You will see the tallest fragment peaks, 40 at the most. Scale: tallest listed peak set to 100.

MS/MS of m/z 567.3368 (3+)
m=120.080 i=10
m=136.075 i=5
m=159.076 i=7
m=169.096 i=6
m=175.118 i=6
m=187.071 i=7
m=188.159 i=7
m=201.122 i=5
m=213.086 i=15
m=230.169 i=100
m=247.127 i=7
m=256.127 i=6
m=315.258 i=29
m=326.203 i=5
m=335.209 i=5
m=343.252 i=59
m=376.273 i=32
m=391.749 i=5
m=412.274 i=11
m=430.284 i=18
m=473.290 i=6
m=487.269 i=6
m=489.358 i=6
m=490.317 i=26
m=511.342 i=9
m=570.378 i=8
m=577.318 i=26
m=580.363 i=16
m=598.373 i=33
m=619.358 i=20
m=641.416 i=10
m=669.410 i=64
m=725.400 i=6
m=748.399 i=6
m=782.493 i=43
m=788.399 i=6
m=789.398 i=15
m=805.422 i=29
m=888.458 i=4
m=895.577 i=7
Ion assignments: 230.17 (tag ion), 669.41 (b(5)), 343.25 (b(1)), 782.49 (b(6)), 598.37 (b(4)), 376.27 (y(1)), 805.42 (y(5)), 315.26 (a(1)), 490.32 (y(2)), 619.36 (y(3)), 580.36 (b(4)-H2O), 641.42 (a(5)), 511.34 (b(3)), 570.38 (a(4)), 895.58 (b(7)), 187.07 (GE internal), 159.08 (AS internal), 473.29 (y(2)-NH3), 256.13 (PAS internal), 788.40 (y(5)-NH3), 748.40 (y(4)), 169.10 (PA internal)
Hits:
- [+229.1629]-LPASALLGEENK[+229.1629]	almost certain
Modifications: a TMT 6/10/11-plex tag on the N-terminus and a TMT 6/10/11-plex tag on K12
Calculated monoisotopic mass: 1698.9922 Da
Cleavages seen: 10 of 11
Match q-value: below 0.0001
From protein: Long-chain specific acyl-CoA dehydrogenase, mitochondrial (Acadl, P15650)
Position in protein: 268-279

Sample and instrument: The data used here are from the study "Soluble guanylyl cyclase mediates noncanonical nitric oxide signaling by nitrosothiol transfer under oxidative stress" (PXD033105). Organisms in this study: Mus musculus and Rattus norvegicus. Digestion protease: trypsin. The data come from Q Exactive HF.